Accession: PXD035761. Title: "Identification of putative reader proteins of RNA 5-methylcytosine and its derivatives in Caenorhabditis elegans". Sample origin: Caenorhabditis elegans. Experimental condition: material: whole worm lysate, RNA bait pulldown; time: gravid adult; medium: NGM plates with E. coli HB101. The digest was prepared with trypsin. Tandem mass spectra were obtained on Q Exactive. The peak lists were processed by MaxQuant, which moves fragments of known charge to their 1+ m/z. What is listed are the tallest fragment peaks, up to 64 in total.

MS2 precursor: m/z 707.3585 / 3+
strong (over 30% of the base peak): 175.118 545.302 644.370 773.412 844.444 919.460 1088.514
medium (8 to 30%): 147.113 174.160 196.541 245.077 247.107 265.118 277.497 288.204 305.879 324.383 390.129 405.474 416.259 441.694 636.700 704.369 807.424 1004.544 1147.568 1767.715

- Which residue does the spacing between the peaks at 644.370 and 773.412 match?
  Taking the difference yields 129.042, in agreement with glutamate (E), residue mass 129.043.

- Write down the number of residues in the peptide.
  18 residues in total.

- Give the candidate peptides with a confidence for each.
  VRTEFASQLDEAEVEQLR [firm, 99%]

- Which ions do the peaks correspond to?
  175.118 y1+ | 245.077 DE internal | 288.204 y2+ | 416.259 y3+ | 545.302 y4+ | 644.370 y5+ | 704.369 b6+ | 773.412 y6+ | 844.444 y7+ | 919.460 b8+ | 1088.514 y9+ | 1147.568 b10+

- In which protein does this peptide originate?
  Kinesin motor domain-containing protein (klp-18, G5EBX0), residues 366 to 383; number of other genes with the same peptide: 1.

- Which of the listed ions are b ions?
  b6, b8 and b10.